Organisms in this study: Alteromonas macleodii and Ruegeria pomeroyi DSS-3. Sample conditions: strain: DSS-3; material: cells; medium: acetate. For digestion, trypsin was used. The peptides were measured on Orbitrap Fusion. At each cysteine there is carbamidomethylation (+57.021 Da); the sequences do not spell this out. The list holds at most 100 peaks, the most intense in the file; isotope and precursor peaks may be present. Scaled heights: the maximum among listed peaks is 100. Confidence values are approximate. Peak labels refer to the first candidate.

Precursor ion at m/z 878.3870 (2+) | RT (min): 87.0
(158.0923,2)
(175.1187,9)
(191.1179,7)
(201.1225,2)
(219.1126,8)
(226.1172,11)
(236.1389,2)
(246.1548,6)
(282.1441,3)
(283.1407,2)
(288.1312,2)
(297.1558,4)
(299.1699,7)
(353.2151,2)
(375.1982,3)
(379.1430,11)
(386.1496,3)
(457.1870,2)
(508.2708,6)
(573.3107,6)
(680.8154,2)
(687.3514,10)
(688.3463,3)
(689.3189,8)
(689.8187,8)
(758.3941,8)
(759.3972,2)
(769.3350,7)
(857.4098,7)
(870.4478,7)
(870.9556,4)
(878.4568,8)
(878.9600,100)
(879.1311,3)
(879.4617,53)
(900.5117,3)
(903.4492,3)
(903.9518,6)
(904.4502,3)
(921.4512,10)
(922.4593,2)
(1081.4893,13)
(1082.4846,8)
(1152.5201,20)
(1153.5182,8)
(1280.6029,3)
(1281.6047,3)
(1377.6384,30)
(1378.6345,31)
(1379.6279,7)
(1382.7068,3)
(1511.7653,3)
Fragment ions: y1+ = 175.1187 | y5+ = 573.3107 | y7+ = 687.3514 | y8+ = 758.3941 | y9+ = 921.4512 | y10+ = 1081.4893 | y11+ = 1152.5201 | y13+ = 1377.6384 | y13++ = 689.3189 | y14++ = 769.3350 | b2+ = 219.1126 | b3+ = 379.1430 | y1-NH3+ = 158.0923 | y13-NH3++ = 680.8154 | a2+ = 191.1179 | int PQ = 226.1172 | int AGGP = 283.1407 | int PQA = 297.1558 | int CPQ = 386.1496 | int CPQA = 457.1870 | y13++ isotope = 689.8187 | y8+ isotope = 759.3972 | y9+ isotope = 922.4593 | y10+ isotope = 1082.4846 | y11+ isotope = 1153.5182 | y13+ isotope = 1378.6345 | y13+ 2nd isotope = 1379.6279
Assignment: AFCPQACYAGGPGPFR
P(correct): 99%
Other contenders: none close
Monoisotopic mass: 1754.7657 Da
Bond coverage: 9 of 15
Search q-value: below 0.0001
Source protein: Cupin type-2 domain-containing protein (SPO0876, Q5LV26)
Residues: 244-259
Organism: Ruegeria pomeroyi
Precursor neutral mass: 1754.759 Da
Residues the ladder does not order: A1-F2, P4-Q5, P12-F15
Probably mixed in: RGSAPVSSDILALDEAR, charge 2, m/z 878.96; its peaks: y2+ = 246.1548 | y3+ = 375.1982 | b9+ = 857.4098 | y8+ = 900.5117 | b15+ = 1511.7653